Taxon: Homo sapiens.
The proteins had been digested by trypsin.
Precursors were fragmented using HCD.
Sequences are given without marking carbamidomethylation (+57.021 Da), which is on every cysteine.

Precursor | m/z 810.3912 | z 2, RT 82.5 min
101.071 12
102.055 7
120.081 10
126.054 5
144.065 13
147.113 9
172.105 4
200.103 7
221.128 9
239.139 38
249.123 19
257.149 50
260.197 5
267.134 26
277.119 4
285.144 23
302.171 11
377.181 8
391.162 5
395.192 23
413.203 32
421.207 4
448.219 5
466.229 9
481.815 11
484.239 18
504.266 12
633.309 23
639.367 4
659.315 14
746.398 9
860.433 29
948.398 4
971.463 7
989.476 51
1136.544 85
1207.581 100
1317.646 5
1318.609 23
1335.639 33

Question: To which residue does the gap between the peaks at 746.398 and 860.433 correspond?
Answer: With a residue mass of 114.043, asparagine (N) matches the gap of 114.035.

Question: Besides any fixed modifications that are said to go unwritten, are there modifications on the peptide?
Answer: Yes. Modification list: acetylation on the N-terminus.

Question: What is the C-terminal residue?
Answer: Lysine, written K.

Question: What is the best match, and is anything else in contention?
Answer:
  [Acetyl]-ELQAFENIEDEIK	99%

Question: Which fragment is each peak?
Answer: Imm-Q = 101.071; Imm-E = 102.055; Imm-F = 120.081; a1 = 144.065; y1 = 147.113; internal QA = 200.103; internal FE-CO = 249.123; a2 = 257.149; y2 = 260.197; b2-H2O = 267.134; internal FE = 277.119; b2 = 285.144; internal FEN = 391.162; b3-H2O = 395.192; b3 = 413.203; b4-H2O = 466.229; b4 = 484.239; y4 = 504.266; y5 = 633.309; y11-H2O++ = 659.315; y6 = 746.398; y7 = 860.433; y8-H2O = 971.463; y8 = 989.476; y9 = 1136.544; y10 = 1207.581; y11-NH3 = 1318.609; y11 = 1335.639